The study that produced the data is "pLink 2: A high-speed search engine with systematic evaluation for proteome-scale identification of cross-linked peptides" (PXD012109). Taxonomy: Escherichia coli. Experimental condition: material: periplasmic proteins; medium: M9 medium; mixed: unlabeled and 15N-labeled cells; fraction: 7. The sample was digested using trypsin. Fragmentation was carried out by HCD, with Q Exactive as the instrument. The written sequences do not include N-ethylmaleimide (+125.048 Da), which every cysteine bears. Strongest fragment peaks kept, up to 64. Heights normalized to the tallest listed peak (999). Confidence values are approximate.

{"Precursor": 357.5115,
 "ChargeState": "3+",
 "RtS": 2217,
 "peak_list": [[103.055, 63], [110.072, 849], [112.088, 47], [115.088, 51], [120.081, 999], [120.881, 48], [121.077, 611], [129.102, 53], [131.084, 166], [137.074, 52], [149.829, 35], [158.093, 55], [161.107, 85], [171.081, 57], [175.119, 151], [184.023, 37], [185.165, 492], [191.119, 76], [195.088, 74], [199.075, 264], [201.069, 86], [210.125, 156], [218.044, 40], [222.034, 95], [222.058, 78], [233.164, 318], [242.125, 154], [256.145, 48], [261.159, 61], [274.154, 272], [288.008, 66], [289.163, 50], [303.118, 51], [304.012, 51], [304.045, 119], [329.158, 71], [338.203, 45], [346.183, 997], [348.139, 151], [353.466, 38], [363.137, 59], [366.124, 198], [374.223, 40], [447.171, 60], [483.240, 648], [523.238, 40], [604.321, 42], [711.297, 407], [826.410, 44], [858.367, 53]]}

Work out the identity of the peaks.
y(1) (175.119), y(3) (289.163), y(4) (346.183), y(5) (483.240), y(5)(2+) (242.125), y(6) (711.297), y(7) (858.367), y(1)-17 (158.093), y(4)-17 (329.158), a(2) (185.165), int(HG) (195.088), int(LF-28) (233.164), int(LF) (261.159), int(CH) (366.124), Imm-H (110.072), Imm-R-17 (112.088), Imm-F (120.081)

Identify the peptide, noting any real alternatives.
VLFCHGGGR (prob. 99%)

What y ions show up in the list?
y1, y3, y4, y5, y6 and y7.

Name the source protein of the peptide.
Phosphoserine aminotransferase (serC, Q8XEA7), residues 69 to 77.